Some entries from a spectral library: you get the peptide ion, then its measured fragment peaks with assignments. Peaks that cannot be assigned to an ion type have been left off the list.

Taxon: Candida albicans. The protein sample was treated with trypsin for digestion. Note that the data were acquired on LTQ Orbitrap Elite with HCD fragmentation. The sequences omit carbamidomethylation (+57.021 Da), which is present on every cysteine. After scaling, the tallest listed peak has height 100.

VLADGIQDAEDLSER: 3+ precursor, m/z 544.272
	pk 1062.478 13 [y9]
	pk 1045.450 12 [y9-NH3]
	pk 934.417 54 [y8]
	pk 819.387 41 [y7]
	pk 812.425 13 [b8]
	pk 748.351 81 [y6]
	pk 730.335 15 [y6-H2O]
	pk 619.308 100 [y5]
	pk 569.334 20 [b6]
	pk 541.337 14 [a6]
	pk 522.735 12 [y9-H2O++]
	pk 504.281 94 [y4]
	pk 456.249 37 [b5]
	pk 391.196 77 [y3]
	pk 374.172 21 [y3-NH3]
	pk 357.181 27 [int IQD]
	pk 304.163 15 [y2]
	pk 286.141 18 [int DGI]
	pk 284.198 22 [b3]
	pk 244.094 55 [int QD]
	pk 217.083 12 [int SE]
	pk 213.161 51 [b2]
	pk 201.124 26 [int LS]
	pk 201.089 12 [int AE]
	pk 187.072 21 [int AD]
	pk 185.166 94 [a2]
	pk 175.120 65 [y1]
	pk 171.114 24 [int GI]
	pk 159.077 13 [int AD-CO]
	pk 143.119 28 [int GI-CO]
	pk 102.056 41 [Imm-E]
	pk 101.072 70 [Imm-Q]
Assignment confidence: 99%

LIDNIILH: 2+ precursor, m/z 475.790
	pk 837.487 5 [y7]
	pk 724.403 18 [y6]
	pk 706.393 16 [y6-H2O]
	pk 609.372 5 [y5]
	pk 592.343 3 [y5-NH3]
	pk 569.333 6 [b5]
	pk 552.307 3 [b5-NH3]
	pk 495.331 3 [y4]
	pk 456.248 28 [b4]
	pk 439.221 4 [b4-NH3]
	pk 428.254 6 [a4]
	pk 382.248 15 [y3]
	pk 343.163 61 [int IDN]
	pk 342.205 3 [b3]
	pk 341.221 5 [int NII]
	pk 269.162 48 [y2]
	pk 251.151 10 [y2-H2O]
	pk 230.078 43 [int DN]
	pk 229.118 4 [int ID]
	pk 228.136 8 [int NI]
	pk 227.177 16 [b2]
	pk 202.083 4 [int DN-CO]
	pk 201.125 4 [int ID-CO]
	pk 200.140 5 [int NI-CO]
	pk 199.182 100 [a2]
	pk 156.078 80 [y1]
	pk 110.072 44 [Imm-H]
Assignment confidence: 99%

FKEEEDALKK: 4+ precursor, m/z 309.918
	pk 574.360 2 [y5]
	pk 472.244 2 [y8-H2O++]
	pk 459.332 4 [y4]
	pk 407.719 1 [y7-H2O++]
	pk 388.294 6 [y3]
	pk 343.201 3 [y6-H2O++]
	pk 287.683 1 [y5++]
	pk 276.171 1 [b2]
	pk 275.209 11 [y2]
	pk 259.093 1 [int EE]
	pk 258.180 3 [y2-NH3]
	pk 257.198 3 [y2-H2O]
	pk 245.078 1 [int ED]
	pk 242.187 5 [int LK]
	pk 241.083 5 [int EE-H2O]
	pk 231.099 2 [int EE-CO]
	pk 230.169 6 [y4++]
	pk 227.068 1 [int ED-H2O]
	pk 194.650 1 [y3++]
	pk 147.114 14 [y1]
	pk 130.087 9 [y1-NH3]
	pk 129.103 56 [y1-H2O]
	pk 120.082 100 [Imm-F]
	pk 102.056 15 [Imm-E]
	pk 101.108 3 [Imm-K]
Assignment confidence: 99%

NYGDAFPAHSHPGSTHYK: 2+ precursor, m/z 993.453
	pk 1708.810 9 [y16]
	pk 1466.703 12 [y13 13C]
	pk 1465.710 9 [y13]
	pk 1318.637 86 [y12]
	pk 1300.626 10 [y12-H2O]
	pk 1197.514 16 [b11]
	pk 1150.552 18 [y10]
	pk 1013.487 26 [y9]
	pk 984.944 19 [parent-NH3++]
	pk 984.453 8 [parent-H2O++]
	pk 973.424 9 [b9]
	pk 926.449 14 [y8]
	pk 920.407 8 [b17++]
	pk 855.398 13 [y16++ 13C]
	pk 854.895 8 [y16++]
	pk 838.860 8 [b16++]
	pk 789.394 100 [y7]
	pk 771.378 11 [y7-H2O]
	pk 769.373 15 [y14++ 13C]
	pk 768.877 14 [y14++]
	pk 733.361 11 [y13++]
	pk 692.342 9 [y6]
	pk 668.266 10 [b6]
	pk 659.823 37 [y12++]
	pk 643.290 10 [int PGSTHY]
	pk 530.250 13 [int PAHSH]
	pk 521.202 23 [b5]
	pk 504.175 18 [b5-NH3]
	pk 493.206 9 [a5]
	pk 480.224 12 [int PGSTH]
	pk 450.165 26 [b4]
	pk 447.237 19 [y3]
	pk 433.138 15 [b4-NH3]
	pk 336.120 12 [int YGD]
	pk 335.135 9 [b3]
	pk 310.179 20 [y2]
	pk 307.145 11 [a3]
	pk 301.132 9 [int HY]
	pk 278.115 29 [b2]
	pk 250.120 53 [a2]
	pk 244.094 9 [int GDA]
	pk 147.114 10 [y1]
	pk 136.076 33 [Imm-Y]
	pk 129.103 12 [y1-H2O]
	pk 120.082 15 [Imm-F]
	pk 110.072 37 [Imm-H]
Assignment confidence: 99%

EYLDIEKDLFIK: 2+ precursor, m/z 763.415
	pk 1266.624 6 [b10]
	pk 1233.724 13 [y10]
	pk 1120.628 28 [y9]
	pk 1005.612 14 [y8]
	pk 988.468 6 [b8-H2O]
	pk 892.519 22 [y7]
	pk 754.411 11 [parent-H2O++]
	pk 635.386 8 [y5]
	pk 617.367 21 [y10++]
	pk 560.820 11 [y9++]
	pk 521.231 14 [b4]
	pk 520.352 12 [y4]
	pk 503.215 15 [b4-H2O]
	pk 486.261 8 [int DIEK]
	pk 407.268 10 [y3]
	pk 388.189 12 [b3-H2O]
	pk 376.189 9 [int DLF]
	pk 293.115 43 [b2]
	pk 275.105 15 [b2-H2O]
	pk 265.120 100 [a2]
	pk 261.161 7 [int LF]
	pk 260.199 27 [y2]
	pk 233.167 6 [int LF-CO]
	pk 229.119 22 [int LD]
	pk 201.125 17 [int LD-CO]
	pk 147.114 53 [y1]
	pk 136.076 56 [Imm-Y]
	pk 130.087 32 [y1-NH3]
	pk 129.103 49 [y1-H2O]
	pk 120.082 80 [Imm-F]
	pk 102.056 7 [a1]
Assignment confidence: 99%

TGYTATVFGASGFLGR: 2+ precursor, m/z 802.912
	pk 1283.681 12 [y13]
	pk 1182.637 18 [y12]
	pk 1111.597 36 [y11]
	pk 1010.552 27 [y10]
	pk 911.479 76 [y9]
	pk 764.409 44 [y8]
	pk 707.393 9 [y7]
	pk 636.354 11 [y6]
	pk 494.225 10 [b5]
	pk 476.215 11 [b5-H2O]
	pk 405.181 11 [b4-H2O]
	pk 322.142 15 [b3]
	pk 304.131 10 [b3-H2O]
	pk 265.120 8 [int YT]
	pk 247.146 16 [int VF]
	pk 247.109 7 [int YT-H2O]
	pk 219.151 25 [int VF-CO]
	pk 201.125 29 [int TV]
	pk 175.120 18 [y1]
	pk 173.130 14 [int TV-CO]
	pk 173.093 8 [int TA]
	pk 159.077 10 [b2]
	pk 145.062 8 [int SG]
	pk 136.077 100 [Imm-Y]
	pk 120.082 90 [Imm-F]
Assignment confidence: 99%